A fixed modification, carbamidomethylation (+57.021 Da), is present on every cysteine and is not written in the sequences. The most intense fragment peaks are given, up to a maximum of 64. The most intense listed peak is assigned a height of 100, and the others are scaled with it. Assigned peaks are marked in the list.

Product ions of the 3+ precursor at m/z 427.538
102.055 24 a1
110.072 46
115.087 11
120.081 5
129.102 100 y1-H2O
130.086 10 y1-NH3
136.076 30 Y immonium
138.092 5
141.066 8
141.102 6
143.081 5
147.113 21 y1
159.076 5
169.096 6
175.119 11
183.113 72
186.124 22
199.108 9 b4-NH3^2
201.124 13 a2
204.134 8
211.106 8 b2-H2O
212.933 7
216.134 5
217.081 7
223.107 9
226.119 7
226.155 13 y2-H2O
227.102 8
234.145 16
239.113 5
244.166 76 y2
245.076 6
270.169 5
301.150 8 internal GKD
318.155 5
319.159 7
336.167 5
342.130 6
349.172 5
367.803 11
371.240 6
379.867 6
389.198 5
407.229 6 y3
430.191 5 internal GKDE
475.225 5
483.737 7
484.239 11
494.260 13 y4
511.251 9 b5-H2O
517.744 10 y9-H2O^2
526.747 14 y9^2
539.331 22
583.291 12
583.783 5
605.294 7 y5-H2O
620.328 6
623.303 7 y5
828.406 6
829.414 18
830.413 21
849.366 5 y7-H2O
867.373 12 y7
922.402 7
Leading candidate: EVGKDEESYPK
Assignment confidence: 99%
Modified residues: none; Molecular formula: C55H85N13O22; Cleavages seen: 7 of 10; Source protein: Ergosteryl-beta-glucosidase (EGH1, P40566); Position in protein: 179-189; Residues the ladder does not order: E1-V2, G3-K4, D5-E6

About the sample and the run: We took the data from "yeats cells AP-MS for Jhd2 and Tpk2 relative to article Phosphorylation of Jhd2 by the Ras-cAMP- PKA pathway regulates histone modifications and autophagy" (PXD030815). Taxon: Saccharomyces cerevisiae. Recorded for this sample: material: affinity-purified protein complexes from cell lysate; medium: YPD rich medium; time: grown to OD600 1.0; extract: anti-FLAG or IgG bead affinity purification, on-bead trypsin digest. For digestion, trypsin was used. Precursors were fragmented using HCD; instrument: Q Exactive HF.